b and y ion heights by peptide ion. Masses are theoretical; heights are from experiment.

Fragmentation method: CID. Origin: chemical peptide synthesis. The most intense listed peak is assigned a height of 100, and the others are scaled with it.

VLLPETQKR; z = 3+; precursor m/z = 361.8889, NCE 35
175.119 1 <y1>
213.160 14 <b2>
266.664 1 <y4^2+>
303.214 1 <y2>
326.244 2 <b3>
331.185 1 <y5^2+>
379.711 14 <y6^2+>
423.297 1 <b4>
431.272 1 <y3>
436.253 100 <y7^2+>
492.795 10 <y8^2+>
532.320 1 <y4>
552.339 1 <b5>
661.363 1 <y5>
758.416 1 <y6>

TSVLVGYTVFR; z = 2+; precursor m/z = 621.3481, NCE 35
175.119 1 <y1>
189.087 1 <b2>
288.155 8 <b3>
322.187 12 <y2>
343.187 1 <y5^2+>
401.239 15 <b4>
421.232 10 <y7^2+>
421.256 10 <y3>
477.774 1 <y8^2+>
500.308 39 <b5>
522.303 15 <y4>
527.308 9 <y9^2+>
557.329 7 <b6>
570.824 1 <y10^2+>
685.367 19 <y5>
720.393 6 <b7>
742.388 100 <y6>
821.440 5 <b8>
841.457 35 <y7>
920.509 5 <b9>
954.541 17 <y8>
1053.609 4 <y9>
1067.577 3 <b10>
1140.641 1 <y10>

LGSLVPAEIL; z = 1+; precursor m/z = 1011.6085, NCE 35
371.229 1 <b4>
374.229 1 <y3>
470.297 4 <b5>
542.318 100 <y5>
567.350 1 <b6>
638.387 4 <b7>
641.387 5 <y6>
754.471 1 <y7>
767.430 25 <b8>
841.503 1 <y8>
880.514 40 <b9>
898.524 2 <y9>

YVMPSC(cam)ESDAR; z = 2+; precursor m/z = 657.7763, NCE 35
246.156 8 <y2>
263.139 27 <b2>
289.132 1 <y5^2+>
361.183 1 <y3>
369.148 1 <y6^2+>
394.180 12 <b3>
412.664 1 <y7^2+>
448.215 1 <y4>
461.190 19 <y8^2+>
491.232 1 <b4>
526.710 71 <y9^2+>
576.245 1 <y10^2+>
577.258 1 <y5>
578.264 1 <b5>
737.288 2 <y6>
738.295 1 <b6>
824.320 2 <y7>
867.338 1 <b7>
921.373 100 <y8>
954.370 1 <b8>
1052.414 28 <y9>
1069.396 6 <b9>
1140.434 1 <b10>
1151.482 1 <y10>

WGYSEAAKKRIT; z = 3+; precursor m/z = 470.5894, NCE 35
233.150 1 <y2>
244.108 8 <b2>
259.176 2 <y4^2+>
323.224 3 <y5^2+>
358.742 4 <y6^2+>
389.251 3 <y3>
394.261 28 <y7^2+>
407.171 4 <b3>
447.211 1 <b8^2+>
458.782 41 <y8^2+>
494.203 1 <b4>
502.298 55 <y9^2+>
511.259 1 <b9^2+>
517.346 6 <y4>
583.830 57 <y10^2+>
589.309 3 <b10^2+>
612.341 100 <y11^2+>
623.246 4 <b5>
645.441 2 <y5>
645.851 2 <b11^2+>
694.283 1 <b6>
716.478 1 <y6>
765.320 1 <b7>
787.515 1 <y7>
893.415 1 <b8>
1003.589 1 <y9>

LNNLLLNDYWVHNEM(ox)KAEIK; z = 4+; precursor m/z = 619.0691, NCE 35
195.123 1 <y3^2+>
196.795 1 <y5^3+>
228.134 12 <b2>
260.197 9 <y2>
342.177 9 <b3>
368.207 3 <y6^2+>
372.522 1 <y9^3+>
389.239 1 <y3>
405.545 2 <y10^3+>
455.261 11 <b4>
460.277 2 <y4>
467.571 7 <y11^3+>
489.750 2 <y8^2+>
521.926 14 <y12^3+>
558.279 7 <y9^2+>
560.268 4 <y13^3+>
568.345 7 <b5>
588.372 6 <y5>
598.282 23 <y14^3+>
607.814 15 <y10^2+>
635.977 53 <y15^3+>
672.000 1 <b16^3+>
673.672 100 <y16^3+>
681.429 4 <b6>
695.679 1 <b17^3+>
700.853 18 <y11^2+>
711.366 31 <y17^3+>
735.407 1 <y6>
738.693 21 <b18^3+>
748.388 4 <b12^2+>
776.388 7 <b19^3+>
782.385 18 <y12^2+>
805.410 2 <b13^2+>
839.898 10 <y13^2+>
896.920 30 <y14^2+>
910.499 4 <b8>
943.449 1 <b15^2+>
953.462 19 <y15^2+>
978.492 1 <y8>
1007.496 1 <b16^2+>
1010.004 26 <y16^2+>
1066.546 2 <y17^2+>
1073.563 1 <b9>
1107.536 1 <b18^2+>
1259.642 1 <b10>

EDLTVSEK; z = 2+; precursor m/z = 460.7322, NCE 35
147.113 2 <y1>
245.077 2 <b2>
276.155 5 <y2>
282.155 1 <y5^2+>
338.697 5 <y6^2+>
358.161 1 <b3>
363.187 100 <y3>
396.211 1 <y7^2+>
462.256 1 <y4>
558.277 1 <b5>
563.304 29 <y5>
645.309 1 <b6>
676.388 5 <y6>
774.352 1 <b7>
791.415 1 <y7>

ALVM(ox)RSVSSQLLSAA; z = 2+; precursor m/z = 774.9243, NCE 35
248.124 3 <y3>
284.197 1 <b3>
361.208 8 <y4>
387.221 10 <b7^2+>
431.232 1 <b4>
474.253 16 <b9^2+>
474.292 16 <y5>
538.282 12 <b10^2+>
559.812 2 <y11^2+>
587.333 8 <b5>
594.824 83 <b11^2+>
602.351 11 <y6>
633.330 15 <y12^2+>
651.366 100 <b12^2+>
674.365 18 <b6>
682.864 4 <y13^2+>
689.383 13 <y7>
694.882 74 <b13^2+>
730.401 50 <b14^2+>
739.406 2 <y14^2+>
860.466 20 <b8>
875.483 3 <y9>
947.498 14 <b9>
962.515 2 <y10>
1075.556 35 <b10>
1118.616 3 <y11>
1188.641 30 <b11>
1265.652 2 <y12>
1301.725 28 <b12>
1364.720 1 <y13>
1388.757 1 <b13>

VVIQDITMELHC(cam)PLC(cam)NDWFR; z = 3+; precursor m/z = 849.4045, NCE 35
312.150 6 <y4^2+>
312.228 6 <b3>
322.187 1 <y2>
369.172 1 <y5^2+>
440.287 4 <b4>
449.187 1 <y6^2+>
505.729 1 <y7^2+>
508.267 4 <y3>
554.256 3 <y8^2+>
555.314 7 <b5>
623.294 5 <y4>
634.271 7 <y9^2+>
640.339 2 <b11^2+>
668.398 7 <b6>
702.800 8 <y10^2+>
720.355 4 <b12^2+>
737.337 6 <y5>
759.342 17 <y11^2+>
769.445 4 <b7>
823.864 7 <y12^2+>
889.384 25 <y13^2+>
897.367 9 <y6>
900.486 2 <b8>
905.438 1 <b15^2+>
939.908 53 <y14^2+>
962.460 1 <b16^2+>
996.450 30 <y15^2+>
1010.451 2 <y7>
1019.973 3 <b17^2+>
1029.529 2 <b9>
1053.963 100 <y16^2+>
1107.504 10 <y8>
1142.613 3 <b10>
1186.547 1 <b19^2+>
1267.535 3 <y9>
1279.672 4 <b11>
1404.594 1 <y10>
1439.702 2 <b12>
1517.678 1 <y11>
1649.839 1 <b14>
1923.913 1 <b16>

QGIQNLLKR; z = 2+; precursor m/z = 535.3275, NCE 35
175.119 100 <y1>
186.087 6 <b2>
265.195 2 <y4^2+>
299.171 39 <b3>
303.214 57 <y2>
322.216 4 <y5^2+>
416.298 52 <y3>
427.230 17 <b4>
442.787 41 <y7^2+>
448.272 13 <b8^2+>
471.298 81 <y8^2+>
529.382 63 <y4>
541.273 5 <b5>
643.425 67 <y5>
654.357 23 <b6>
767.441 17 <b7>
771.484 84 <y6>
884.568 18 <y7>
895.536 24 <b8>
941.589 17 <y8>

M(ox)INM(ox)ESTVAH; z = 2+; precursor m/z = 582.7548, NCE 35
227.114 10 <y2>
261.127 17 <b2>
322.156 1 <y6^2+>
326.182 8 <y3>
375.170 7 <b3>
395.674 1 <y7^2+>
427.230 15 <y4>
452.695 19 <y8^2+>
509.237 4 <y9^2+>
514.262 34 <y5>
522.205 9 <b4>
643.305 19 <y6>
651.248 11 <b5>
738.280 4 <b6>
790.340 19 <y7>
839.327 3 <b7>
904.383 100 <y8>
938.396 5 <b8>
1009.433 9 <b9>
1017.467 3 <y9>

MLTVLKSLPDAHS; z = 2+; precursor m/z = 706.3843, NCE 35
243.109 7 <y2>
245.132 6 <b2>
314.146 29 <y3>
320.158 1 <y6^2+>
343.717 4 <b6^2+>
346.180 9 <b3>
387.233 4 <b7^2+>
429.173 4 <y4>
445.248 10 <b4>
484.264 5 <y9^2+>
492.302 1 <b9^2+>
526.226 63 <y5>
533.798 9 <y10^2+>
558.332 18 <b5>
584.322 44 <y11^2+>
639.310 42 <y6>
653.863 100 <b12^2+>
686.427 20 <b6>
726.342 54 <y7>
773.459 27 <b7>
854.437 57 <y8>
886.543 48 <b8>
967.521 42 <y9>
983.596 4 <b9>
1066.589 10 <y10>
1098.623 63 <b10>
1167.637 14 <y11>
1169.660 40 <b11>
1280.721 1 <y12>

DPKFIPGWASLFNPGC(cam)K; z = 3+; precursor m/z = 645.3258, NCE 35
213.087 1 <b2>
231.112 1 <y4^2+>
244.629 1 <b4^2+>
301.171 1 <b5^2+>
307.143 2 <y2>
341.182 2 <b3>
361.668 1 <y6^2+>
364.165 1 <y3>
418.210 1 <y7^2+>
461.218 29 <y4>
471.248 9 <b8^2+>
488.250 2 <b4>
497.245 4 <y9^2+>
506.766 19 <b9^2+>
550.282 17 <b10^2+>
575.261 32 <y5>
590.284 1 <y10^2+>
601.334 44 <b5>
606.824 33 <b11^2+>
618.795 1 <y11^2+>
667.322 4 <y12^2+>
680.358 39 <b12^2+>
698.387 1 <b6>
722.329 100 <y6>
737.380 36 <b13^2+>
755.409 2 <b7>
785.906 1 <b14^2+>
814.417 5 <b15^2+>
835.413 7 <y7>
861.445 1 <y15^2+>
894.432 18 <b16^2+>
922.445 11 <y8>
941.488 4 <b8>
993.482 4 <y9>
1012.525 4 <b9>
1099.557 3 <b10>
1212.641 1 <b11>
1359.710 1 <b12>

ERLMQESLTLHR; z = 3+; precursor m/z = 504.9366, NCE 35
156.593 1 <y2^2+>
175.119 9 <y1>
200.121 1 <b3^2+>
213.135 4 <y3^2+>
263.658 10 <y4^2+>
265.641 1 <b4^2+>
286.151 2 <b2>
312.178 22 <y2>
320.200 9 <y5^2+>
329.671 4 <b5^2+>
363.716 22 <y6^2+>
394.192 6 <b6^2+>
399.235 6 <b3>
425.262 38 <y3>
437.708 15 <b7^2+>
494.250 8 <b8^2+>
526.310 100 <y4>
530.276 12 <b4>
544.774 10 <b9^2+>
557.787 1 <y9^2+>
601.316 3 <b10^2+>
614.329 3 <y10^2+>
639.394 29 <y5>
658.334 16 <b5>
669.845 13 <b11^2+>
692.380 2 <y11^2+>
726.426 23 <y6>
787.377 18 <b6>
855.468 6 <y7>
874.409 19 <b7>
983.527 1 <y8>
987.493 8 <b8>
1088.541 2 <b9>
1201.625 2 <b10>